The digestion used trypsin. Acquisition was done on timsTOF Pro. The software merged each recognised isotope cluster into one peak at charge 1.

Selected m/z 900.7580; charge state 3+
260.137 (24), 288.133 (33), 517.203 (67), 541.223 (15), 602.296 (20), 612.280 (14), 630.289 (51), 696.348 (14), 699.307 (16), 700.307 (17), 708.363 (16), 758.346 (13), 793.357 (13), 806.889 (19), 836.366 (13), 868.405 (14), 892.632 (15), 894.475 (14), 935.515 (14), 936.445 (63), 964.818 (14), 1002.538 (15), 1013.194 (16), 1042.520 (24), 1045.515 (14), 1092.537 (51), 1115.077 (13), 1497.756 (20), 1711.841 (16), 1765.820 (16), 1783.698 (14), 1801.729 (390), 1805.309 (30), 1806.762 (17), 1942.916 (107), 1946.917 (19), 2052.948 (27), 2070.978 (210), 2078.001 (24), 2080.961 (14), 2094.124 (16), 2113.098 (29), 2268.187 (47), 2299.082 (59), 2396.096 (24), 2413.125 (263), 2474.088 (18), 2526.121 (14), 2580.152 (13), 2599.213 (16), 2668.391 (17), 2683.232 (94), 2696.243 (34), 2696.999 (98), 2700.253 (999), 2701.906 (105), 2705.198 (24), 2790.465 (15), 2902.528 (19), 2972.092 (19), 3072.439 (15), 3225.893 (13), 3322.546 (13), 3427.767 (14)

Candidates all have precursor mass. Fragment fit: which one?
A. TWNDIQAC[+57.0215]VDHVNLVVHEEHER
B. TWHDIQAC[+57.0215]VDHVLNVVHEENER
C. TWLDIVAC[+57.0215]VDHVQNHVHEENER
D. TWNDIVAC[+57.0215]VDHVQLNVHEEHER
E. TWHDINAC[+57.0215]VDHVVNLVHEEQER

Final answer: A, TWNDIQAC[+57.0215]VDHVNLVVHEEHER. Matched ions (b and y): 18 for A, 4 for B, 4 for C, 12 for D and 4 for E.

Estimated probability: 99%
Assigned peaks: 2700.253 = precursor; 2413.125 = y_20; 2070.978 = y_17; 1942.916 = y_16; 517.203 = b_4; 936.445 = y_15 2+; 2299.082 = y_19; 630.289 = b_5; 1092.537 = y_18 2+; 288.133 = b_2; 2052.948 = y_17-H2O; 260.137 = a_2; 2396.096 = y_20-NH3; 602.296 = a_5; 1497.756 = y_12; 806.889 = y_13 2+; 699.307 = y_5; 2599.213 = y_21; 1765.820 = b_15; 1711.841 = y_14; 2526.121 = b_21; 612.280 = b_5-H2O; 836.366 = y_6; 758.346 = b_6